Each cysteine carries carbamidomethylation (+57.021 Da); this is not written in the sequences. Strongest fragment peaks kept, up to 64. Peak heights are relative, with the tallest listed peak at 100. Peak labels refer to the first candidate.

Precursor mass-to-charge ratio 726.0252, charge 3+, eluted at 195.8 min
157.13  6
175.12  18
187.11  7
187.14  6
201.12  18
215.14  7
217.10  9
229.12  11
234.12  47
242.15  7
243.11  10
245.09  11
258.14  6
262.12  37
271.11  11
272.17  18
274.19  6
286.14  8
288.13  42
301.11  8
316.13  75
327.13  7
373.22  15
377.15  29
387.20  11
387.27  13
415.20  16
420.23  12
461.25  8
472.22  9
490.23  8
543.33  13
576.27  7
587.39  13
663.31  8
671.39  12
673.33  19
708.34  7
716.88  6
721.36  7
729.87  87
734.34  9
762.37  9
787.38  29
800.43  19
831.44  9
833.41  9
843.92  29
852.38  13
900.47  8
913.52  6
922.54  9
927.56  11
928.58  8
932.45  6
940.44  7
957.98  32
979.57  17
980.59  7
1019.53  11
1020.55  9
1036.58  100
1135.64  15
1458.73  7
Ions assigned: y3+ at 420.23 | y5+ at 663.31 | y12+ at 1458.73 | y12++ at 729.87 | y13++ at 787.38 | y14++ at 843.92 | y15++ at 900.47 | y16++ at 957.98 | b2+ at 262.12 | b3+ at 377.15 | b4+ at 490.23 | y12-NH3++ at 721.36 | b2-NH3+ at 245.09 | b4-H2O+ at 472.22 | a2+ at 234.12 | int(DPN) at 327.13
Possible sequences:
1) NFDIIDPNDIEKVQDCLK | 0.99
Modifications: only the fixed ones | Chemical formula: C94H150N24O33S | Calculated mass: 2175.0518 Da | Bonds covered: 7 of 17 | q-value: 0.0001 | Stretches of unproven order: N1-F2, P7-V13, Q14-D15, C16-K18

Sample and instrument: Recorded for this sample: organism: Synechococcus; treatment: cyanophage infection. The enzyme used for digestion was trypsin. Tandem mass spectra were obtained on Q Exactive by means of HCD fragmentation.